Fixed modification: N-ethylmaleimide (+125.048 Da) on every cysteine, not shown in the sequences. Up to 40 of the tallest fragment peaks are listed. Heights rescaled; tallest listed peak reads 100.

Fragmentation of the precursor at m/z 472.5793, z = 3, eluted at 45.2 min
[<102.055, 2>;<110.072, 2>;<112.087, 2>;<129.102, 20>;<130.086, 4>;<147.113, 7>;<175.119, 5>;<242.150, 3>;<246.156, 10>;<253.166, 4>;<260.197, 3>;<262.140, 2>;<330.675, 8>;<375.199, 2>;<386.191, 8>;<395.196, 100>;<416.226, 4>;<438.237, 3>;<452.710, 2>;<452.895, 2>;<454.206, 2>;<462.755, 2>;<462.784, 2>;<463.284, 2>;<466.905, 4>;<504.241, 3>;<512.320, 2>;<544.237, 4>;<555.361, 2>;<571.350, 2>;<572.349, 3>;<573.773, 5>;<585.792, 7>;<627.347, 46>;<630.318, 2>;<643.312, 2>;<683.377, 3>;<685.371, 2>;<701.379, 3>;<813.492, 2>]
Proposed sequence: IRLEDEREEAR
ID confidence: 99%
Also possible: n/a
Modified residues: none
Molecular formula: C57H98N20O22
Calculated monoisotopic mass: 1414.7165 Da
Precursor mass error: -0.3 ppm
Explained intensity: 73%
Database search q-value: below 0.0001
Stretches of unproven order: I1-R2, L3-E4
Interpreted peaks:
| m/z | ion |
|---|---|
| 102.055 | Imm-E |
| 112.087 | Imm-R-NH3 |
| 175.119 | y1 |
| 246.156 | y2 |
| 253.166 | b2-NH3 |
| 330.675 | y5(2+) |
| 375.199 | y3 |
| 386.191 | y6-H2O(2+) |
| 395.196 | y6(2+) |
| 452.710 | y7(2+) |
| 466.905 | precursor-NH3(3+) |
| 504.241 | y4 |
| 512.320 | b4 |
| 544.237 | EREE internal |
| 573.773 | y9(2+) |
| 585.792 | b9(2+) |
| 627.347 | b5 |
| 643.312 | y5-NH3 |

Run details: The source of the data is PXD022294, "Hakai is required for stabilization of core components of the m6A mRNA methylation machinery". Source species: Drosophila melanogaster. For digestion, trypsin was used. For these measurements the instrument was Q Exactive Plus and fragmentation was done by HCD.